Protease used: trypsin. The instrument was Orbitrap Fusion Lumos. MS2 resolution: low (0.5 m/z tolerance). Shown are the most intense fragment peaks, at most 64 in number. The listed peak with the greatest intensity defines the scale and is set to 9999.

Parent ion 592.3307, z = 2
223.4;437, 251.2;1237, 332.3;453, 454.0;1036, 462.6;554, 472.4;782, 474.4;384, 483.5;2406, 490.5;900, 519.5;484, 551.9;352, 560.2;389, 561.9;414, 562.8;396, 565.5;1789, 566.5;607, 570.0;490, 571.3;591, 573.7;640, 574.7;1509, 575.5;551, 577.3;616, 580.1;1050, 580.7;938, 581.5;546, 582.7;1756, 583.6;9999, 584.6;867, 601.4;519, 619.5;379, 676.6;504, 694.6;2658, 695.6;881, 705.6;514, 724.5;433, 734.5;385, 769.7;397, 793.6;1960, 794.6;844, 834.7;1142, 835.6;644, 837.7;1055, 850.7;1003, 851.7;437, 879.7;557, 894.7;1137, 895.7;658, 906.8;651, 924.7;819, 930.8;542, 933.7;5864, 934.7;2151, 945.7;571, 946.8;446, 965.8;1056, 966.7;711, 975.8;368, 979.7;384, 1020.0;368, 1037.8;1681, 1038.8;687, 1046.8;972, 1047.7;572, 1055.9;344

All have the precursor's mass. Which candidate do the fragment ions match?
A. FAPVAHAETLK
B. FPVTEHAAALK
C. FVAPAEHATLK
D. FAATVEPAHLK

(D)
Matching the b and y ions to the spectrum gives 9 for A, 5 for B, 5 for C and 12 for D.

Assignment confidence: very likely
Peaks accounted for: 565.5 = y5 | 694.6 = y6 +E | 793.6 = y7 +V | 894.7 = y8 +T | 965.8 = y9 +A | 483.5 = y9^2+ | 490.5 = b5 | 619.5 = b6 +E | 924.7 = b9 +PAH | 1037.8 = b10 +L | 676.6 = y6-H2O | 472.4 = b5-H2O | 601.4 = b6-H2O | 583.6 = prec-H2O^2+ | 566.5 = y5 13C | 695.6 = y6 13C | 794.6 = y7 13C | 895.7 = y8 13C | 966.7 = y9 13C | 1038.8 = b10 13C